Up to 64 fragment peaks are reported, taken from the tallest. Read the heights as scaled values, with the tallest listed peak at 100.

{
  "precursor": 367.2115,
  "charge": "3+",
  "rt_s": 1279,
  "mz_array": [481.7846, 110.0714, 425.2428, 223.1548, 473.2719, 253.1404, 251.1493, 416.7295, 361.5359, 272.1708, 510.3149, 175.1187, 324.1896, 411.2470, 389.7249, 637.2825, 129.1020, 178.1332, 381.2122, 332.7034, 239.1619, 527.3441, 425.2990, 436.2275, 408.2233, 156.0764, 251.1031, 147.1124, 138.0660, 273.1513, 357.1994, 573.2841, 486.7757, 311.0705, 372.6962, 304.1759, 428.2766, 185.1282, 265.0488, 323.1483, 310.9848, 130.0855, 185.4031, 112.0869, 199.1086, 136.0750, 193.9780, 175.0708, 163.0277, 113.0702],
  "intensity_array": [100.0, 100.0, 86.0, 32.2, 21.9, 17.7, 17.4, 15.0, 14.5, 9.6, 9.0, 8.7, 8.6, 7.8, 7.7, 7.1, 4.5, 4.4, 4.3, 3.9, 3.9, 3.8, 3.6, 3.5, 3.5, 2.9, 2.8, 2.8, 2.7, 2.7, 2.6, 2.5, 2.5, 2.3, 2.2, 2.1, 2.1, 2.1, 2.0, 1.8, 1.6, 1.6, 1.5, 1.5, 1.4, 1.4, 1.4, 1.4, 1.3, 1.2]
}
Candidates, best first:
1) HLANHVRPR | firm
Modifications: none
Backbone bonds with an ion: 8 of 8
Source protein: DISP complex protein LRCH3 (LRCH3, Q96II8)
Position in protein: 690-698
Species: Homo sapiens
Peak assignments: 481.7846 -> y8(2+), 110.0714 -> H immonium, 425.2428 -> y7(2+), 223.1548 -> a2, 473.2719 -> y8-NH3(2+), 251.1493 -> b2, 416.7295 -> y7-NH3(2+), 361.5359 -> precursor-NH3(3+), 272.1708 -> y2, 510.3149 -> y4-NH3, 175.1187 -> y1, 324.1896 -> y5-NH3(2+), 411.2470 -> y3-NH3, 389.7249 -> y6(2+), 381.2122 -> y6-NH3(2+), 332.7034 -> y5(2+), 527.3441 -> y4, 436.2275 -> b4, 573.2841 -> b5, 304.1759 -> b3-H2O, 428.2766 -> y3, 185.1282 -> internal LA, 323.1483 -> internal ANH, 112.0869 -> R-NH3 immonium

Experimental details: The sample is from Homo sapiens. The fragmentation method was HCD.